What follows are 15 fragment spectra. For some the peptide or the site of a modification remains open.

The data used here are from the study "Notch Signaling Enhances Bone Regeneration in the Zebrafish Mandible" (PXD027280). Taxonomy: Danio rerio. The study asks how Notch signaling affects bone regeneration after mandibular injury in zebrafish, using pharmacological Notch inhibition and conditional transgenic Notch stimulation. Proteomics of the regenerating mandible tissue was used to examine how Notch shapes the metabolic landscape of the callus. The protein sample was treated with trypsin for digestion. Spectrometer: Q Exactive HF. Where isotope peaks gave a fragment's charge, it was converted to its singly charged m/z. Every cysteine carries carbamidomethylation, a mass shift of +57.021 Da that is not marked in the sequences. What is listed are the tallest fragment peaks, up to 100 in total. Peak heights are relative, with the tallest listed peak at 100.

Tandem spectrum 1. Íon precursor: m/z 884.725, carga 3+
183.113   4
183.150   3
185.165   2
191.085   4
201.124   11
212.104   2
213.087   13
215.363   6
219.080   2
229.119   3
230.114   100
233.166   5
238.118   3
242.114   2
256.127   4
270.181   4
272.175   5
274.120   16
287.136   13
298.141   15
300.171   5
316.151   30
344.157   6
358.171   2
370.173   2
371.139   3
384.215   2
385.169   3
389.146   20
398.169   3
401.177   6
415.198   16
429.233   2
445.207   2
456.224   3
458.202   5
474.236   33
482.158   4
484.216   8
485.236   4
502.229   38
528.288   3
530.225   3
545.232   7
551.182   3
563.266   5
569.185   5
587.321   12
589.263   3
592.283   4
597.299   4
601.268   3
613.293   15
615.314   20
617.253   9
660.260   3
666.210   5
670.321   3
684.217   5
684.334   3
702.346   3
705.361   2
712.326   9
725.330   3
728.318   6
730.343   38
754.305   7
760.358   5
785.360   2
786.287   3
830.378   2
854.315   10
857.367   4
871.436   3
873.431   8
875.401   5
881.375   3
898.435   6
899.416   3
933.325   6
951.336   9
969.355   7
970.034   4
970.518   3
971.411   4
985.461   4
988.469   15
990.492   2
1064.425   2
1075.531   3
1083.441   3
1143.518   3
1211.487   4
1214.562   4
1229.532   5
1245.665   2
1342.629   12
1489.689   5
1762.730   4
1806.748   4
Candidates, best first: not identified

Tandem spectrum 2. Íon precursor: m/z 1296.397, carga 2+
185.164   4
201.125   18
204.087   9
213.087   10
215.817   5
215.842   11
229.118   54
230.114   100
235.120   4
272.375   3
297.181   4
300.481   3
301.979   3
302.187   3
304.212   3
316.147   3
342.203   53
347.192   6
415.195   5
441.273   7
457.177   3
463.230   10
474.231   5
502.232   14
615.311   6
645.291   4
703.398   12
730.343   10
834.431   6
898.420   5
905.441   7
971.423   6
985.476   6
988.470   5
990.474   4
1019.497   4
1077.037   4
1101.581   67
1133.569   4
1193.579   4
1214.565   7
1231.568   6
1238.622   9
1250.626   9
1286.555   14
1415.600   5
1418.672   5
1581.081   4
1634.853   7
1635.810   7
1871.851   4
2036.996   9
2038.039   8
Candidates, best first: unidentified

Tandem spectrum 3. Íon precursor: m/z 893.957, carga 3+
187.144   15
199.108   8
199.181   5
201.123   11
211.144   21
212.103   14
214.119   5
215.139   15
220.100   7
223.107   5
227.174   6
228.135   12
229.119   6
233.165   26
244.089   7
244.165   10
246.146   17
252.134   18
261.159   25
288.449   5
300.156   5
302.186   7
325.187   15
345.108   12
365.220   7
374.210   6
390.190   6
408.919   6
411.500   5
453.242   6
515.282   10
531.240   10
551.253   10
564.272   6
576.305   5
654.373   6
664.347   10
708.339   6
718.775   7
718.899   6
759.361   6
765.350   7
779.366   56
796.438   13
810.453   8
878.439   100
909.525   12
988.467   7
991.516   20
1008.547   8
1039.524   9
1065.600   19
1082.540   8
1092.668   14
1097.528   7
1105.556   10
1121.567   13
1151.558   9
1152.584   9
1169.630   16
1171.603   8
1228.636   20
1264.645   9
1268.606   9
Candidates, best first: none found

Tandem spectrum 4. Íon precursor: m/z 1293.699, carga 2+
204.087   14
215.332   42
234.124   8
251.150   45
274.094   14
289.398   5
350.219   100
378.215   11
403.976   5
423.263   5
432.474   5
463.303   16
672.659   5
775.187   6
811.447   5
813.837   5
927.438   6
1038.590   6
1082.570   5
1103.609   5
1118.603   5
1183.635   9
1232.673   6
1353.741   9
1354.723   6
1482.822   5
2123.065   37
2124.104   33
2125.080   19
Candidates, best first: unidentified

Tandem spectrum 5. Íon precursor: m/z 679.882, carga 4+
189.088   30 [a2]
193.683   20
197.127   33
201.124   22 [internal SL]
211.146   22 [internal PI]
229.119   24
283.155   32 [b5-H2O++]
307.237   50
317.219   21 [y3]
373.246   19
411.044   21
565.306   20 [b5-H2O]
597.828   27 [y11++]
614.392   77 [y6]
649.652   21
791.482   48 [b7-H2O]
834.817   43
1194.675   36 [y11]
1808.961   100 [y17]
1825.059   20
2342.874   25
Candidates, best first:
#1 ESPIRILVSAEDVLHSWAVPSLGIK [0.60]

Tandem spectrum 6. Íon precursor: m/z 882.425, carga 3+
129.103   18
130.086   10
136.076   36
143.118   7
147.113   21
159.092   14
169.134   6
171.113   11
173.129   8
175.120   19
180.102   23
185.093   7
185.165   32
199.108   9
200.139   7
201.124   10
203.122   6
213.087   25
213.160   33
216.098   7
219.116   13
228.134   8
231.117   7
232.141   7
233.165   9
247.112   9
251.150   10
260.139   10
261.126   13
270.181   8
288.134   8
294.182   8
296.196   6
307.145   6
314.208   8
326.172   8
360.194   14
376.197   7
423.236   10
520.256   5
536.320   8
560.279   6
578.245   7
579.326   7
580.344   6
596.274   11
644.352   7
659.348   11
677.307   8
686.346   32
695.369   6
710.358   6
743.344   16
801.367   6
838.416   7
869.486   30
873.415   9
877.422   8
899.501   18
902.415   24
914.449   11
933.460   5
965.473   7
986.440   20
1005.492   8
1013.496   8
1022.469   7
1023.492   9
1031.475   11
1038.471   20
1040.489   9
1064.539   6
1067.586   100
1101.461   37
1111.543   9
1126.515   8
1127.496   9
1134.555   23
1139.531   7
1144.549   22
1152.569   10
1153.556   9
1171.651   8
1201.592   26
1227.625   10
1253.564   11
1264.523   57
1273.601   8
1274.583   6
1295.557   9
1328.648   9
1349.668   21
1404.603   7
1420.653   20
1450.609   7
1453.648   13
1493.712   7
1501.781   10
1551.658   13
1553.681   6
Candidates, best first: not identified

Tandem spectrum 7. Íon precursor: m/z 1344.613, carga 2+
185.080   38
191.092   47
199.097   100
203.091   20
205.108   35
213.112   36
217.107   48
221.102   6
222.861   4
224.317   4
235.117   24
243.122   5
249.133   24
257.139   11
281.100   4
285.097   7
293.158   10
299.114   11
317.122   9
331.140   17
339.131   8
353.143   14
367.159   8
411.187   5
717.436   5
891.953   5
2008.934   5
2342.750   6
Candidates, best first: unassigned

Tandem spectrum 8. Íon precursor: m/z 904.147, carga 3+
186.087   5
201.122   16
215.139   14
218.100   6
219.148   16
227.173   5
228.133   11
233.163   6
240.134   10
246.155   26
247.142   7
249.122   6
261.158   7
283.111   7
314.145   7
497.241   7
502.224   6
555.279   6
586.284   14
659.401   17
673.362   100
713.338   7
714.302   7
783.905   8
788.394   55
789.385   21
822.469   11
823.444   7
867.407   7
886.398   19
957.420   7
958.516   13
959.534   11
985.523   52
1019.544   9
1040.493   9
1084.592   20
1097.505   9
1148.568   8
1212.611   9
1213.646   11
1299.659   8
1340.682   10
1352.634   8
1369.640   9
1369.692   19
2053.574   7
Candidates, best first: no peptide assigned

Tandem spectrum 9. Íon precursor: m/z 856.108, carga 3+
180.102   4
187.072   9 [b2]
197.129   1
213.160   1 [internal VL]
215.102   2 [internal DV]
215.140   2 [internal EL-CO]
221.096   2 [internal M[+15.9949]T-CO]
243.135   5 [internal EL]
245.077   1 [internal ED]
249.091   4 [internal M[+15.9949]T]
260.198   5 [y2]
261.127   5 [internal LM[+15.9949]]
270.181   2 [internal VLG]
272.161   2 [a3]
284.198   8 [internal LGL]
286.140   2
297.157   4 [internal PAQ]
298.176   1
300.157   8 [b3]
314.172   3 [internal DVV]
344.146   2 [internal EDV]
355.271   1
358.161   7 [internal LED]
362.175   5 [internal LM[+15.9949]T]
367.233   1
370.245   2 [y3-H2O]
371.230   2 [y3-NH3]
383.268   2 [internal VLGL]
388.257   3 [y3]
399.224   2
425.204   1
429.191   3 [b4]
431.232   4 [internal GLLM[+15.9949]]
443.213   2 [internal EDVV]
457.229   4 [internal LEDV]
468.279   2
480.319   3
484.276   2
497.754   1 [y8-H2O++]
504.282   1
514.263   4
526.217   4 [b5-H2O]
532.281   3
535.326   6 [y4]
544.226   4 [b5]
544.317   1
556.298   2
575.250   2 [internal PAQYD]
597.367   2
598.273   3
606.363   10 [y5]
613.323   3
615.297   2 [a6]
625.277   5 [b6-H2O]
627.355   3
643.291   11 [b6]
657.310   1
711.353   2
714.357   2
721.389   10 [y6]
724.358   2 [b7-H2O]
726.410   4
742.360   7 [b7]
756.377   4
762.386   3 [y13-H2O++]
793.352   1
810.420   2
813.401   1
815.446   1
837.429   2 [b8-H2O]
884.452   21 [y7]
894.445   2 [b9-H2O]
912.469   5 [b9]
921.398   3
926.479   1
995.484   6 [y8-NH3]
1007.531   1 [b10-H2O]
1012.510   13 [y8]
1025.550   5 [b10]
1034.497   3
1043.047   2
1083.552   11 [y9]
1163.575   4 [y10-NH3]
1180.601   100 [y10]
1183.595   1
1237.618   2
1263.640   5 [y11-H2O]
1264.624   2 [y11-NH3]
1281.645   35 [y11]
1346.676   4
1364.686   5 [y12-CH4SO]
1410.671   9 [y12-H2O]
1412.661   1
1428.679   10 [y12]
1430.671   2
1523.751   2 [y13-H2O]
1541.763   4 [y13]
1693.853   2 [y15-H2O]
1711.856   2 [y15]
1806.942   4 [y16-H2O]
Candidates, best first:
#1 GELEDVVLGLLM[+15.9949]TPAQYDAFQLK [0.99]
Modified residues: oxidation on M12; Elemental formula: C116H184N26O37S; Intensity explained: 84%; Residues whose order the peaks leave open: G1-E2, L22-K23

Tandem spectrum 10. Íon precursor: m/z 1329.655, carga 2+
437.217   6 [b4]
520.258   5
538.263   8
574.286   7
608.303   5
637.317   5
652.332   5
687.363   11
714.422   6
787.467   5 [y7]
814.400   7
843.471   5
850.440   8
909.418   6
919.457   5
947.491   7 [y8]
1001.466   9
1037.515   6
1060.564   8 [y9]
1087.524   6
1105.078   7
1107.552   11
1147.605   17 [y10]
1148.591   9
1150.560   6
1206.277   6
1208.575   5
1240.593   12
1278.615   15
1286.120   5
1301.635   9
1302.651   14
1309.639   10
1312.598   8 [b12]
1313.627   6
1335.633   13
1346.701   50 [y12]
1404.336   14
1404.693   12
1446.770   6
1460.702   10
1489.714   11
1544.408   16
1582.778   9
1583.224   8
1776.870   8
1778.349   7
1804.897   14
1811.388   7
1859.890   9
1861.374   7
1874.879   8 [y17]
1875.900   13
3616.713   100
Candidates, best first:
#1 AFAFVTFADDQVAQSLCGEDLIIK [0.85]
Modified residues: only the fixed ones; Elemental formula: C120H184N28O38S; Intensity explained: 18%; Residues whose order the peaks leave open: A1-F4, V5-F7, A8-V12, A13-Q14, G18-K24

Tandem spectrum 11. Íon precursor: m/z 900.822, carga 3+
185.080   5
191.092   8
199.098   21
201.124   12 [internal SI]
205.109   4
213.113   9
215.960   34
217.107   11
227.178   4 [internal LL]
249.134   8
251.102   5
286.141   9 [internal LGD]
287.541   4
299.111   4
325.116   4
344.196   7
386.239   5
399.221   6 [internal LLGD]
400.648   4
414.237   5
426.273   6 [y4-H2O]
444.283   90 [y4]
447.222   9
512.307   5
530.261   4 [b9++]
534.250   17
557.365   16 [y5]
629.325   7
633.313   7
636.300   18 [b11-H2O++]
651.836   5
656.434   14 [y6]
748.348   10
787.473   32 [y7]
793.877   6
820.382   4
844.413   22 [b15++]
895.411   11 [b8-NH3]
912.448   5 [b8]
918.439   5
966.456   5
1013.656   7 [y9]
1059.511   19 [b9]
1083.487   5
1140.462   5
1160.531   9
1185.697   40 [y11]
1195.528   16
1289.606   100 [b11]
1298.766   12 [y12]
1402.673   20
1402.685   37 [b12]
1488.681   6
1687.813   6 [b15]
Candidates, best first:
#1 TPEEIRDAFTELLGDIIMVIPSIK [0.90]
Modified residues: none; Elemental formula: C122H202N28O38S; Intensity explained: 63%; Residues whose order the peaks leave open: T1-A8, T10-E11, G14-D15, P21-K24

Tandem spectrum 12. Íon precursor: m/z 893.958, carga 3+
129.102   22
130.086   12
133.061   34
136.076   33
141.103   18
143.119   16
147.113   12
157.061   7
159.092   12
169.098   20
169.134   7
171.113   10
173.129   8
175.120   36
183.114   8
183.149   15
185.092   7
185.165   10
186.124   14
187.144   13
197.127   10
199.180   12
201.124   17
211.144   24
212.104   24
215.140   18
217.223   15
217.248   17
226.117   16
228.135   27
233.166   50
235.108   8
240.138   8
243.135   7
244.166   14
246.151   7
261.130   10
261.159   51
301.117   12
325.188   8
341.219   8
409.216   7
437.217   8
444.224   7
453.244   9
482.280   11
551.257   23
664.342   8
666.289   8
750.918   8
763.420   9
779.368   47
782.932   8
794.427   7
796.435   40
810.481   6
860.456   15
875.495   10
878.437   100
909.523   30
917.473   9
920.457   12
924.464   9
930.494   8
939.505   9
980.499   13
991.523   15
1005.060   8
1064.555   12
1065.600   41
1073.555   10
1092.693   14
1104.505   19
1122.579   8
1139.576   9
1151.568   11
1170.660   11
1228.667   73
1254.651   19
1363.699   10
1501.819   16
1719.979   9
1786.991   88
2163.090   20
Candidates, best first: not identified

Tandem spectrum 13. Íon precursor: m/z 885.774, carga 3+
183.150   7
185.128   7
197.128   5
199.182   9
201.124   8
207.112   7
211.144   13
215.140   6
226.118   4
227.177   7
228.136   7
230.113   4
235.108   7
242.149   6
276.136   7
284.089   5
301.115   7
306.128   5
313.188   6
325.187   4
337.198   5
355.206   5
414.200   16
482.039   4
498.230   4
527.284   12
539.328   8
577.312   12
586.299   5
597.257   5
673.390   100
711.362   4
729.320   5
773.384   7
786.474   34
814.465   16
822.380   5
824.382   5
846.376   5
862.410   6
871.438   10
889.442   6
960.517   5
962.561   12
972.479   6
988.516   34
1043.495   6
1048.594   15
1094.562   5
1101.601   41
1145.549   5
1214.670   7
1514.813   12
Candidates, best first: no peptide assigned

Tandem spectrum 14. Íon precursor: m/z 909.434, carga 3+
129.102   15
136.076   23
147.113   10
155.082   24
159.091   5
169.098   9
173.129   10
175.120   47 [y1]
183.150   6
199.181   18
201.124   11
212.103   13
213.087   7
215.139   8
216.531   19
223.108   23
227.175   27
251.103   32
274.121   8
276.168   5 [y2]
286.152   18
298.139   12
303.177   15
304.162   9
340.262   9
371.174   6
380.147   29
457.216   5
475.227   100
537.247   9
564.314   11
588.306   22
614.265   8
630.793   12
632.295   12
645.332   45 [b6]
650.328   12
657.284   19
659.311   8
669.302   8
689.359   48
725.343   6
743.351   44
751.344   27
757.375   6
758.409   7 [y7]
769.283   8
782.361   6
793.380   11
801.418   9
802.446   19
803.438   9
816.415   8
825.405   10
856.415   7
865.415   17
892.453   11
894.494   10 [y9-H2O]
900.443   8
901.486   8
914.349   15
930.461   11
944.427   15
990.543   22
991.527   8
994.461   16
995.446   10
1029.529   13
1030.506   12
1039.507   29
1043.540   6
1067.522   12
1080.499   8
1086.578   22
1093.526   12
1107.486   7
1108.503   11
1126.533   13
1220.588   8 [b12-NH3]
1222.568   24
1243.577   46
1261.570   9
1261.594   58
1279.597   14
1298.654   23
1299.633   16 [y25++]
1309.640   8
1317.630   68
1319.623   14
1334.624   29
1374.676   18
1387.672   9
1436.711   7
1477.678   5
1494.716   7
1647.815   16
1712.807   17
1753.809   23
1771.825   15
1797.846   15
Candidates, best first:
#1 QGFALQFSVSTATSCNDPGIPTNGTR [0.60]

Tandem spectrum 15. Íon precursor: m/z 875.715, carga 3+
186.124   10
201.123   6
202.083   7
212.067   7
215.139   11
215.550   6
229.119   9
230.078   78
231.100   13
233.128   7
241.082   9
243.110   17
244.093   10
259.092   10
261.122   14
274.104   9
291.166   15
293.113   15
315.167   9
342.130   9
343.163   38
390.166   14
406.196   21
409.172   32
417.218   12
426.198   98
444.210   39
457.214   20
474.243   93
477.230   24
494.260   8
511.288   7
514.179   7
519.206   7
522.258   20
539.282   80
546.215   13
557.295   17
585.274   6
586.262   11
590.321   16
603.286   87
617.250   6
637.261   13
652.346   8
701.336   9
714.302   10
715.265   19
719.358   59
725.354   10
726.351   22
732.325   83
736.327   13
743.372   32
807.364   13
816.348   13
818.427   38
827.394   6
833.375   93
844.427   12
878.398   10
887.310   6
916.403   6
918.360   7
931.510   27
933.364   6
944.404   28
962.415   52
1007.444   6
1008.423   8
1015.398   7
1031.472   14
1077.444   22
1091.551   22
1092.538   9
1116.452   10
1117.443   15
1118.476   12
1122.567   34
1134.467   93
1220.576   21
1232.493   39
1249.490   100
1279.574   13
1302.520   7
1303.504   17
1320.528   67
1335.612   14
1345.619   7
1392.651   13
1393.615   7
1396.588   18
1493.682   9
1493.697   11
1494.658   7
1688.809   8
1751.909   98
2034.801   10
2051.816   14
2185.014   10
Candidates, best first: not identified